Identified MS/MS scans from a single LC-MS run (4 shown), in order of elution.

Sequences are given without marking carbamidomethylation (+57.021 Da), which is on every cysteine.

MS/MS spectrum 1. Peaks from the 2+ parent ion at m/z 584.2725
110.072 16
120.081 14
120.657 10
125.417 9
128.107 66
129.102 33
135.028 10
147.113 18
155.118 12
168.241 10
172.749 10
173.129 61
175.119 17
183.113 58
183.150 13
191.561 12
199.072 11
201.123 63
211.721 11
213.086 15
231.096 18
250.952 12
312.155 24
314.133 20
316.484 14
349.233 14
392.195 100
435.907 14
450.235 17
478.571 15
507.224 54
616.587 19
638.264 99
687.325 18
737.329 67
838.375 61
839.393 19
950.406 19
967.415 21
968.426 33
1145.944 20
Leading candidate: VTETVMN[Deamidated]GGMK, 0.99
PTMs: deamidation on N7; Molecular formula: C47H82N12O18S2; Organism: Homo sapiens; Residues the ladder does not order: V1-T2, G8-M10
What each peak is:
110.072 16 unassigned
120.081 14 unassigned
120.657 10 unassigned
125.417 9 unassigned
128.107 66 unassigned
129.102 33 y1-H2O
135.028 10 unassigned
147.113 18 y1
155.118 12 unassigned
168.241 10 unassigned
172.749 10 unassigned
173.129 61 a2
175.119 17 unassigned
183.113 58 b2-H2O
183.150 13 unassigned
191.561 12 unassigned
199.072 11 unassigned
201.123 63 b2
211.721 11 unassigned
213.086 15 TE-H2O internal
231.096 18 TE internal
250.952 12 unassigned
312.155 24 b3-H2O
314.133 20 unassigned
316.484 14 unassigned
349.233 14 unassigned
392.195 100 y4
435.907 14 unassigned
450.235 17 unassigned
478.571 15 unassigned
507.224 54 y5
616.587 19 unassigned
638.264 99 y6
687.325 18 unassigned
737.329 67 y7
838.375 61 y8
839.393 19 unassigned
950.406 19 y9-NH3
967.415 21 y9
968.426 33 unassigned
1145.944 20 unassigned

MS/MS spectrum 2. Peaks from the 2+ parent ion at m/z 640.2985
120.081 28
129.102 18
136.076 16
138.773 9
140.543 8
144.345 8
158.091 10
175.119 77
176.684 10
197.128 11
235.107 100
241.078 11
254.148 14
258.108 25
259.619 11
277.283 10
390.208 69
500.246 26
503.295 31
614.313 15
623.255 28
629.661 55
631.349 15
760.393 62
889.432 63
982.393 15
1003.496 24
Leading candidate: N[Deamidated]FQEEQINTR, 0.95
PTMs: deamidation on N1; Molecular formula: C53H82N16O21; Organism: Homo sapiens; Residues the ladder does not order: N1-Q3, N8-T9
What each peak is:
120.081 28 Imm-F
129.102 18 unassigned
136.076 16 unassigned
138.773 9 unassigned
140.543 8 unassigned
144.345 8 unassigned
158.091 10 y1-NH3
175.119 77 y1
176.684 10 unassigned
197.128 11 unassigned
235.107 100 a2
241.078 11 unassigned
254.148 14 unassigned
258.108 25 QE internal
259.619 11 unassigned
277.283 10 unassigned
390.208 69 y3
500.246 26 y8-H2O++
503.295 31 y4
614.313 15 unassigned
623.255 28 unassigned
629.661 55 unassigned
631.349 15 y5
760.393 62 y6
889.432 63 y7
982.393 15 unassigned
1003.496 24 unassigned

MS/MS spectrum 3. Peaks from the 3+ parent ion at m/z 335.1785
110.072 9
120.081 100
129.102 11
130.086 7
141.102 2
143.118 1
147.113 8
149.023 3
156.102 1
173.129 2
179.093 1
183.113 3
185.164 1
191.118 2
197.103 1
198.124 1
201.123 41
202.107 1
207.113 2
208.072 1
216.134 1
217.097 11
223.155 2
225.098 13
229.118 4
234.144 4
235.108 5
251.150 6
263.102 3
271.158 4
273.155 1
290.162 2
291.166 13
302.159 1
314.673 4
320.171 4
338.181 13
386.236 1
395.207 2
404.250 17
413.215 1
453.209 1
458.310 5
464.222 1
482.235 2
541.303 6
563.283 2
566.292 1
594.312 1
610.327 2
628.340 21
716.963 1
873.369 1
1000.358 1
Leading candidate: FN[Deamidated]LSHLGSK, 0.99
PTMs: deamidation on N2; Molecular formula: C45H70N12O14; Organism: Homo sapiens; Residues the ladder does not order: F1-N2
What each peak is:
110.072 9 Imm-H
120.081 100 Imm-F
129.102 11 y1-H2O
130.086 7 y1-NH3
141.102 2 unassigned
143.118 1 unassigned
147.113 8 y1
149.023 3 unassigned
156.102 1 unassigned
173.129 2 LS-CO internal
179.093 1 unassigned
183.113 3 LS-H2O internal
185.164 1 unassigned
191.118 2 unassigned
197.103 1 SH-CO internal
198.124 1 unassigned
201.123 41 LS internal
202.107 1 unassigned
207.113 2 unassigned
208.072 1 unassigned
216.134 1 y2-H2O
217.097 11 unassigned
223.155 2 HL-CO internal
225.098 13 SH internal
229.118 4 N[Deamidated]L internal
234.144 4 y2
235.108 5 a2
251.150 6 HL internal
263.102 3 b2
271.158 4 y5++
273.155 1 y3-H2O
290.162 2 unassigned
291.166 13 y3
302.159 1 unassigned
314.673 4 y6++
320.171 4 LSH-H2O internal
338.181 13 LSH internal
386.236 1 y4-H2O
395.207 2 unassigned
404.250 17 y4
413.215 1 unassigned
453.209 1 N[Deamidated]LSH internal
458.310 5 unassigned
464.222 1 unassigned
482.235 2 unassigned
541.303 6 y5
563.283 2 unassigned
566.292 1 unassigned
594.312 1 unassigned
610.327 2 y6-H2O
628.340 21 y6
716.963 1 unassigned
873.369 1 unassigned
1000.358 1 unassigned

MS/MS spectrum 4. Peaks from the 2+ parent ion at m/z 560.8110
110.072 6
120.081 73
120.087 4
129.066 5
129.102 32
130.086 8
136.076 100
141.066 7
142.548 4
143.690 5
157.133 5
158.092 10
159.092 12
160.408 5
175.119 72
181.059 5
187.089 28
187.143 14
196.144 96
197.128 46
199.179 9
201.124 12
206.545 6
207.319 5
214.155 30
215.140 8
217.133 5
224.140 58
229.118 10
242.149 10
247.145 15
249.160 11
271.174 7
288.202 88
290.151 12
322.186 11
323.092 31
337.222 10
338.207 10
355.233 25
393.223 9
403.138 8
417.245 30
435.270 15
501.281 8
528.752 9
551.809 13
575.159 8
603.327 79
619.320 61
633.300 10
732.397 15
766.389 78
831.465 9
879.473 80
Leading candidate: QLLYWELR, 0.99
PTMs: none; Molecular formula: C54H81N13O13; Organism: Homo sapiens; Residues the ladder does not order: Q1-L2
What each peak is:
110.072 6 unassigned
120.081 73 unassigned
120.087 4 unassigned
129.066 5 unassigned
129.102 32 unassigned
130.086 8 unassigned
136.076 100 Imm-Y
141.066 7 unassigned
142.548 4 unassigned
143.690 5 unassigned
157.133 5 unassigned
158.092 10 y1-NH3
159.092 12 Imm-W
160.408 5 unassigned
175.119 72 y1
181.059 5 unassigned
187.089 28 unassigned
187.143 14 unassigned
196.144 96 unassigned
197.128 46 unassigned
199.179 9 unassigned
201.124 12 unassigned
206.545 6 unassigned
207.319 5 unassigned
214.155 30 a2
215.140 8 unassigned
217.133 5 unassigned
224.140 58 b2-H2O
229.118 10 unassigned
242.149 10 b2
247.145 15 unassigned
249.160 11 unassigned
271.174 7 y2-NH3
288.202 88 y2
290.151 12 unassigned
322.186 11 unassigned
323.092 31 unassigned
337.222 10 b3-H2O
338.207 10 b3-NH3
355.233 25 b3
393.223 9 unassigned
403.138 8 unassigned
417.245 30 y3
435.270 15 unassigned
501.281 8 unassigned
528.752 9 unassigned
551.809 13 prec-H2O++
575.159 8 unassigned
603.327 79 y4
619.320 61 unassigned
633.300 10 unassigned
732.397 15 unassigned
766.389 78 y5
831.465 9 unassigned
879.473 80 y6

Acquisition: Sample from Homo sapiens. Protein cleavage by trypsin. Fragmented by HCD.